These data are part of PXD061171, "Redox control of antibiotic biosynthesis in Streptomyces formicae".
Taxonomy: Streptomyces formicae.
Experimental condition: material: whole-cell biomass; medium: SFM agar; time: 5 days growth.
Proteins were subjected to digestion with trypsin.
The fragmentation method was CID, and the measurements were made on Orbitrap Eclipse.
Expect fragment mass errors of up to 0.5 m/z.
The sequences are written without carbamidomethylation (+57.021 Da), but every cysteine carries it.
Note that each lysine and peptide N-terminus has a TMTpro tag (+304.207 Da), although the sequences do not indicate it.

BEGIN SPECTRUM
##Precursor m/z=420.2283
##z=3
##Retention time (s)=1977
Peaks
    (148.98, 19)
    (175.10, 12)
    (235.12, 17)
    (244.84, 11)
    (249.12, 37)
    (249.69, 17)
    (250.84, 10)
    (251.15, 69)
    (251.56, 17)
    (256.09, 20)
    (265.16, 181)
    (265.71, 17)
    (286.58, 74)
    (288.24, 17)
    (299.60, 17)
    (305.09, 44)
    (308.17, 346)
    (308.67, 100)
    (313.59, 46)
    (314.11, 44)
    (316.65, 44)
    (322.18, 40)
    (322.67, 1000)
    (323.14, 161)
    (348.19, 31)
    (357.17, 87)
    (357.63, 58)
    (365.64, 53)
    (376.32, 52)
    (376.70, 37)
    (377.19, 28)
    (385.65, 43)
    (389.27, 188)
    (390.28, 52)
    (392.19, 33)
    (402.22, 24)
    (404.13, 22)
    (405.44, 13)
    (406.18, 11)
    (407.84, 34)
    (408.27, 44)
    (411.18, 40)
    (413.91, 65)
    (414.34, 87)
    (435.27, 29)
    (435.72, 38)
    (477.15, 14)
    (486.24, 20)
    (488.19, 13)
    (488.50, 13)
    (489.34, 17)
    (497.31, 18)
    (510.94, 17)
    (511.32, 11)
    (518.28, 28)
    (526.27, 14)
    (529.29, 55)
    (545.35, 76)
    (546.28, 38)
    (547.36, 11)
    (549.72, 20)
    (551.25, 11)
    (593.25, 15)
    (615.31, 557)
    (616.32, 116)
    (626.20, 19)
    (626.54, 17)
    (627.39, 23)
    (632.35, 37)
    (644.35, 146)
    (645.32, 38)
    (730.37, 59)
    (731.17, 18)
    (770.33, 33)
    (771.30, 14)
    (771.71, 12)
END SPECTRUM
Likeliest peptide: SHDPETLR (confidence 0.99)
Mods: only the fixed ones
Theoretical neutral mass: 1257.6638 Da
Error: -0.6 ppm
Bond coverage: 5 of 7
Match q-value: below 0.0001
Residues the ladder does not order: T6-R8
Peak assignments: y3 at 389.27 | y4 at 518.28 | y5 at 615.31 | y5^2 at 308.17 | y6 at 730.37 | y6^2 at 365.64 | b1 at 392.19 | b2 at 529.29 | b2^2 at 265.16 | b3 at 644.35 | b3^2 at 322.67 | b5^2 at 435.72 | y6-NH3^2 or y6-H2O^2 at 357.17 | precursor-H2O^3 at 414.34 | y3 iso1 at 390.28 | b3 iso1 at 645.32